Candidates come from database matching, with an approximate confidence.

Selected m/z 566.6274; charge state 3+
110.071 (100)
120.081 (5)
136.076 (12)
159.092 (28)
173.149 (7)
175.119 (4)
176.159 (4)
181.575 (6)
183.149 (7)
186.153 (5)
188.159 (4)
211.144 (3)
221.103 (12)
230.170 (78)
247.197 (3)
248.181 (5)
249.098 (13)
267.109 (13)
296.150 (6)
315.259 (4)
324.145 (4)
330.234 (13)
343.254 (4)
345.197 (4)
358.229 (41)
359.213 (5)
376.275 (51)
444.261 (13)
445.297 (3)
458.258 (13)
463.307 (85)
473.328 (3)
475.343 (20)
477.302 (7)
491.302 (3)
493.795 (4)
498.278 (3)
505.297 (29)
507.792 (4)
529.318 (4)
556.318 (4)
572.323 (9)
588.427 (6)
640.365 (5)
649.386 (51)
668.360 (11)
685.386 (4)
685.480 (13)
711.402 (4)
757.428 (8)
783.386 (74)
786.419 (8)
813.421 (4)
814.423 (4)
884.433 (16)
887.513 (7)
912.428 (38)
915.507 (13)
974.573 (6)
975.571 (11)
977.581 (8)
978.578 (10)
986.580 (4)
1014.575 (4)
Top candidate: (tmt)-QFYDEHWSK(tmt), confident, 99%
Modifications: a TMT 6/10/11-plex tag on the N-terminus and a TMT 6/10/11-plex tag on K9
Elemental formula: C74[13C]8H114N16[15N]2O21
Calculated mass: 1696.8615 Da
Error: -0.7 ppm
Share of listed intensity explained: 72%
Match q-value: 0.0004
Protein match: Cytoplasmic dynein 1 intermediate chain 1 (Dync1i1, O88485)
Precursor neutral mass: 1696.860 Da
Ions assigned: {"imm. H": 110.07, "imm. F": 120.08, "imm. Y": 136.08, "imm. W": 159.09, "intact tag": 230.17, "internal EH-H2O": 249.10, "internal EH": 267.11, "internal HW-CO": 296.15, "internal HW": 324.15, "a1": 330.23, "b1": 358.23, "y1": 376.28, "y2-H2O": 445.30, "y2": 463.31, "a2": 477.30, "b2": 505.30, "a3": 640.37, "y3": 649.39, "b3": 668.36, "b4": 783.39, "a5": 884.43, "b5": 912.43}
Looks chimeric with: (tmt)-LRAESEVPIVK(tmt)/3 at m/z 567.02, with y2 475.34, y3 588.43, y4 685.48, b6 915.51, b7 1014.58

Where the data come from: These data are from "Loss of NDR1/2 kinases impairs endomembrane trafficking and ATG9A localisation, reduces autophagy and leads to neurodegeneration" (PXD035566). Species of origin: Mus musculus. Experimental condition: strain: C57BL/6J background; material: hippocampus; time: postnatal day 20; extract: total proteome (phospho-enrichment flow-through), high-pH reversed-phase fraction; tmt mix: 5 control and 5 Ndr1/2 double knockout hippocampi; fraction: high-pH fraction 4. Digest: trypsin. Instrument: Orbitrap Eclipse, HCD.